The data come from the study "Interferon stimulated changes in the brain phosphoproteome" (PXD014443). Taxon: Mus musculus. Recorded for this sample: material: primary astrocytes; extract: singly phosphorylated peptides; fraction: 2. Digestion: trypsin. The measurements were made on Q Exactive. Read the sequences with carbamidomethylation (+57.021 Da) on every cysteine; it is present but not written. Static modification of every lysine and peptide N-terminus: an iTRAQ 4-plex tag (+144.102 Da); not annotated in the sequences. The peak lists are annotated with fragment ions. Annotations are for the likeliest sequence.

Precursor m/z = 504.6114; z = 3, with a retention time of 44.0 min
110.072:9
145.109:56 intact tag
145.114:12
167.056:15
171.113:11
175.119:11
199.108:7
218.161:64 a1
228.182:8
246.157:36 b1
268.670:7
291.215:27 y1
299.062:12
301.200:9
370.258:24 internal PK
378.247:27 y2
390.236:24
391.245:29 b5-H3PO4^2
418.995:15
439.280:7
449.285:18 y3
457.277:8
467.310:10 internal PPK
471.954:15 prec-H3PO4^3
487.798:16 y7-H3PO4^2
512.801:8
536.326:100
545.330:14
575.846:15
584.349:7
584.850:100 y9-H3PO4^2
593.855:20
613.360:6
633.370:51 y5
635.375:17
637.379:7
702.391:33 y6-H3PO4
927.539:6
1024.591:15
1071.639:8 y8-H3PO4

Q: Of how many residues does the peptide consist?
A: Peptide length = 10 residues.

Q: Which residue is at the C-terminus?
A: Lysine (K)

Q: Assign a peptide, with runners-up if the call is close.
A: TPPKS(ph)PSASK (99%)

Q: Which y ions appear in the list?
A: y1, y2, y3 and y5.

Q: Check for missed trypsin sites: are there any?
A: The missed-cleavage count is 1, with no cut after K4.

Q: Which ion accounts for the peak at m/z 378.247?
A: Assignment for m/z 378.247: y2, i.e. the last 2 residues (SK), charge 1+.

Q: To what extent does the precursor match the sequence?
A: The calculated value is m/z 504.6113, and the resulting error is +0.1 ppm.